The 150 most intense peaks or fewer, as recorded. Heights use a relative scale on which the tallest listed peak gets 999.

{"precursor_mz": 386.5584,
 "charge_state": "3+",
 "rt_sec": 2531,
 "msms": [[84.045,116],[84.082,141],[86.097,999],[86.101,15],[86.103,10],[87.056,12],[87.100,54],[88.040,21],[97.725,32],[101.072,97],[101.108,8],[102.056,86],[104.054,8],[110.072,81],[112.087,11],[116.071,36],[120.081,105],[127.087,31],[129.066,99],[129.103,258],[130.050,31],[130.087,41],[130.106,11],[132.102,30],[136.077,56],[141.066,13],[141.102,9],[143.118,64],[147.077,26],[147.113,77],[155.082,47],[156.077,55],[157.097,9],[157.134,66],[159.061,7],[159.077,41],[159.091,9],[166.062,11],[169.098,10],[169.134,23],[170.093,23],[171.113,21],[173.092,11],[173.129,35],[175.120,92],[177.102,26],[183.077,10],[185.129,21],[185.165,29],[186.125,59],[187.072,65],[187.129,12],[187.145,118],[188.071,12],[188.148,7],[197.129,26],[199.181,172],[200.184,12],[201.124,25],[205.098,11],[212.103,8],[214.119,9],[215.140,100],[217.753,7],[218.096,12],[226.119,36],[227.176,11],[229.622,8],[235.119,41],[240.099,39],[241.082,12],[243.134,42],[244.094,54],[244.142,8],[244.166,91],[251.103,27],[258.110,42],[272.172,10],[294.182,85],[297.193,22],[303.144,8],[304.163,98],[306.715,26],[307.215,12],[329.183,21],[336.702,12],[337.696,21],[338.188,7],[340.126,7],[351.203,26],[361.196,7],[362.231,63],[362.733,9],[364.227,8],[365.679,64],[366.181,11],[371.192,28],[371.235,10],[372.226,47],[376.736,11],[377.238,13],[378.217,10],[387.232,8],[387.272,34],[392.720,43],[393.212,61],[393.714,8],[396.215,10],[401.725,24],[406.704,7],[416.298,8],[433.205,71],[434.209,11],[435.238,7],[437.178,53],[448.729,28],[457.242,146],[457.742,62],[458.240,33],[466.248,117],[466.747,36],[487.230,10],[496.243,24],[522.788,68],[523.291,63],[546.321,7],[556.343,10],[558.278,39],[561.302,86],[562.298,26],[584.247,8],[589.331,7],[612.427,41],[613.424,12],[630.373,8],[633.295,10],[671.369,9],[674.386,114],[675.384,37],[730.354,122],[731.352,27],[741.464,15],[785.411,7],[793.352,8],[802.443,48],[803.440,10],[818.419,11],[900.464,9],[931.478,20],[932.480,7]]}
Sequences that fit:
- LIEQLKEER 0.99
Formula: C50H88N14O17; Monoisotopic mass: 1156.6452 Da; Precursor mass error: +7.1 ppm; Intensity explained: 46%; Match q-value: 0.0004; From protein: Luc7-like protein 3 (NEMVEDRAFT_v1g137810, A7SYE8); Species: Nematostella vectensis; Order taken from the database: none
Assigned peaks: 84.045 [imm(E-H2O)]; 84.082 [imm(K-NH3)]; 86.097 [imm(L/I)]; 101.072 [imm(Q)]; 101.108 [imm(K)]; 102.056 [imm(E)]; 112.087 [imm(R-NH3)]; 175.120 [y1]; 199.181 [a2]; 200.184 [a2+i]; 227.176 [b2]; 304.163 [y2]; 329.183 [y5-NH3^2]; 337.696 [y5^2]; 371.192 [internal IEQ]; 392.720 [y6-H2O^2]; 393.212 [y6-NH3^2]; 393.714 [y6-NH3^2+i]; 401.725 [y6^2]; 433.205 [y3]; 434.209 [y3+i]; 457.242 [y7-H2O^2]; 457.742 [y7-H2O^2+i]; 458.240 [y7-H2O^2+2i]; 466.248 [y7^2]; 466.747 [y7^2+i]; 522.788 [y8^2]; 523.291 [y8^2+i]; 561.302 [y4]; 674.386 [y5]; 675.384 [y5+i]; 785.411 [y6-NH3]; 802.443 [y6]; 803.440 [y6+i]; 931.478 [y7]; 932.480 [y7+i]

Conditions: Source organism: Nematostella vectensis. Experimental condition: material: whole polyps (3 females pooled); strain: North Carolina population; treatment: control (20 °C, normal conditions). Digest: trypsin. Run on Q Exactive, fragmented with HCD.